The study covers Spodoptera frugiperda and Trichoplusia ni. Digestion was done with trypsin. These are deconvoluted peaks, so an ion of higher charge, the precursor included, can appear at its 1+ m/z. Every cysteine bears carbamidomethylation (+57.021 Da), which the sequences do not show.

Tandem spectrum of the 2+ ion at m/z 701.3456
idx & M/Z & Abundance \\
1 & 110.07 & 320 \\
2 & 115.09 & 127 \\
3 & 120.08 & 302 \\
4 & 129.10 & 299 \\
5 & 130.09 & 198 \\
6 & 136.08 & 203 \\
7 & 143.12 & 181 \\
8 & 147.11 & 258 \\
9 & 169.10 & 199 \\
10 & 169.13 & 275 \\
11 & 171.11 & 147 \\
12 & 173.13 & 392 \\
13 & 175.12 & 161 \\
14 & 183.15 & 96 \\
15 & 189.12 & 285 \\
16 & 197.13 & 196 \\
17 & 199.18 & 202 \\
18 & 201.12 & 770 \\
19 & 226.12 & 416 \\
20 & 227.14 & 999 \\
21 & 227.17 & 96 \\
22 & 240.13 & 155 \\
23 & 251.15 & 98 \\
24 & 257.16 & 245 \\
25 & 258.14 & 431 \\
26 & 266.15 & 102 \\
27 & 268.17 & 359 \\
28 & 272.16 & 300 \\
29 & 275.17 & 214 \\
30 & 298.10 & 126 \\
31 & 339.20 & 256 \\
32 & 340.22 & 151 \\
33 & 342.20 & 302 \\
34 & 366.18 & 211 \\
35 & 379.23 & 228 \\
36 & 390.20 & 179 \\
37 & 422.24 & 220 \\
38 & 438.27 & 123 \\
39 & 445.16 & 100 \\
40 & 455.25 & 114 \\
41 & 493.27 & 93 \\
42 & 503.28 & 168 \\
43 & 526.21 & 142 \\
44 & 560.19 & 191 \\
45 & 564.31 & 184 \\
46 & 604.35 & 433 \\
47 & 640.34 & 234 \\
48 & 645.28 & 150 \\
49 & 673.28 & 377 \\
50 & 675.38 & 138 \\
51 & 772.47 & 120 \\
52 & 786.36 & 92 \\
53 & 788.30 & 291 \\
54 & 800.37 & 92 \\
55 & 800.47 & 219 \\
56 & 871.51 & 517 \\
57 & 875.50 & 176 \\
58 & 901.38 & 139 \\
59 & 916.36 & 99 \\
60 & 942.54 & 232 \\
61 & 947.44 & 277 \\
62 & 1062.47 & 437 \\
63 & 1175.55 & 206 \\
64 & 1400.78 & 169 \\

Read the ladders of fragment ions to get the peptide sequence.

With m/z 701.3456 and charge 2+, the precursor has a neutral mass of 1400.677 Da.

From the C-terminus, the y series, with water plus one proton (19.018) as its origin:
y1 147.11: +128.09 = K
y2 275.17: +128.06 = Q
y3 390.20: +115.03 = D
y4 503.28: +113.08 = L/I
y5 640.34: +137.06 = H
y6 800.37: +160.03 = C(+57.02)
y7 947.44: +147.07 = F
y8 1062.47: +115.03 = D
y9 1175.55: +113.08 = L/I
What is left from the last y ion to MH+: 226.13 = a gap, not read here

With a proton (1.007) as the starting point, the b ladder from the N-terminus reads:
b ion 227.14: +226.13 = a gap, not read here
b ion 340.22: +113.08 = L/I
b ion 455.25: +115.03 = D

Putting the steps together: <gap 226.13>LDFCHLDQK. This is not a full sequence. L stands for leucine or isoleucine, which have the same mass.

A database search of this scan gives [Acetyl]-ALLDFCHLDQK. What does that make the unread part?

[Acetyl]-AL weighs 226.132, for the gap of 226.13.
Its calculated mass is 1400.676 Da, and the precursor gives 1400.677.

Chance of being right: 99%
Annotation:
mz,ion
110.07,imm. H
120.08,imm. F
129.10,y1-H2O
130.09,y1-NH3
147.11,y1
227.14,b2
257.16,y2-H2O
258.14,y2-NH3
275.17,y2
340.22,b3
342.20,internal LLD
366.18,internal HLD
390.20,y3
445.16,internal FCH
455.25,b4
503.28,y4
526.21,internal CHLD
560.19,internal DFCH
640.34,y5
800.37,y6
947.44,y7
1062.47,y8
1175.55,y9